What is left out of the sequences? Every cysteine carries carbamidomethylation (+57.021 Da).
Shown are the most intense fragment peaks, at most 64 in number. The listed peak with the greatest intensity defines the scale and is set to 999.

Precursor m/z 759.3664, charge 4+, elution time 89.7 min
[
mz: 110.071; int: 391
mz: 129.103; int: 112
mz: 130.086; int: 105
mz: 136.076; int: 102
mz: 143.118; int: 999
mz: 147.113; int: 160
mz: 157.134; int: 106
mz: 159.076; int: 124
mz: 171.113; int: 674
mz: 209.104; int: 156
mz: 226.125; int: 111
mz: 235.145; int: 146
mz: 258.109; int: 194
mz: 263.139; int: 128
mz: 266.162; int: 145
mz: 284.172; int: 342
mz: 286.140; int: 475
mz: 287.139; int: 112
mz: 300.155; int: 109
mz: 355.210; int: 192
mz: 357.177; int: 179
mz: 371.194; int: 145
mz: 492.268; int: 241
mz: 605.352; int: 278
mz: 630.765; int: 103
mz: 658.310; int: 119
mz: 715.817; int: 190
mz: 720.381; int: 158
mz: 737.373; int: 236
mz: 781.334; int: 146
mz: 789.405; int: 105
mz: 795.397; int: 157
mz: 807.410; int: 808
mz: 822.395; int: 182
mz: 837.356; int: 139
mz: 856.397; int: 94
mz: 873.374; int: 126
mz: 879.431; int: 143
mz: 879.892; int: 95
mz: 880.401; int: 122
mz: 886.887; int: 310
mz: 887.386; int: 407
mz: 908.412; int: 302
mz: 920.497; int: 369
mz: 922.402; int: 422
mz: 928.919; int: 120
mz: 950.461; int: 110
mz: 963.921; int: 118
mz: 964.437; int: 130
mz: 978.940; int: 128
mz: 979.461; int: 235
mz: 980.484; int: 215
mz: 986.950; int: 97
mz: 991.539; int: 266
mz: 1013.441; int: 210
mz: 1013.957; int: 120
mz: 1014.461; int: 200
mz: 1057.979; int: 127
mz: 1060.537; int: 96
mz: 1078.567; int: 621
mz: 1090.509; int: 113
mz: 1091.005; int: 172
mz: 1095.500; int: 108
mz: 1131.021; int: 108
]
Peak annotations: y1 +K 147.113 | y2 +H 284.172 | y3 +A 355.210 | y4 +H 492.268 | y5 +L 605.352 | y6 +D 720.381 | y7 +S 807.410 | y8 +L 920.497 | y9 +A 991.539 | y10 +S 1078.567 | y20++ 1090.509 | b2 +VA 171.113 | b3 +D 286.140 | b4 +A 357.177 | b13++ 658.310 | b14++ +D 715.817 | b15++ +M 781.334 | b17++ +PN 886.887 | b18++ +A 922.402 | b19++ +L 978.940 | b21++ +SA 1057.979 | y1-H2O 129.103 | y1-NH3 130.086 | y2-H2O 266.162 | y7-H2O 789.405 | y21-H2O++ 1131.021 | b20-NH3++ 1013.957 | a2 143.118 | internal-SA 159.076 | internal-AH 209.104 | internal-ADA 258.109 | internal-DAL 300.155 | internal-ADAL 371.194 | immonium H 110.071 | b17++ M+1 887.386 | b20-NH3++ M+1 1014.461 | y20++ M+1 1091.005
Top hit: VADALTNAVAHVDDMPNALSALSDLHAHK, carrying a calcium ion in place of two protons (+37.947 Da) at an undetermined site (90%)
From protein: Hemoglobin subunit alpha (HBA1, P69905); Location: 63-91; Taxon: Homo sapiens; Neutral mass: 3033.436 Da

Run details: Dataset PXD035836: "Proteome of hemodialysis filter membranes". Sampled organism(s): Homo sapiens. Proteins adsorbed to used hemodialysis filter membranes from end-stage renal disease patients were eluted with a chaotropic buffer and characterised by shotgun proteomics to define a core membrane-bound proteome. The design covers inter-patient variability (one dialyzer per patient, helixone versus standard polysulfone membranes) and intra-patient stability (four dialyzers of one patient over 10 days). Experimental condition: material: hemodialysis membrane eluate; clinical group: end stage renal disease; treatment: hemodialysis; extract: chaotropic buffer elution; time: day 5; method: Orbitrap Exploris 480 with FAIMS. Proteolytic enzyme: trypsin. Spectra were acquired by HCD fragmentation.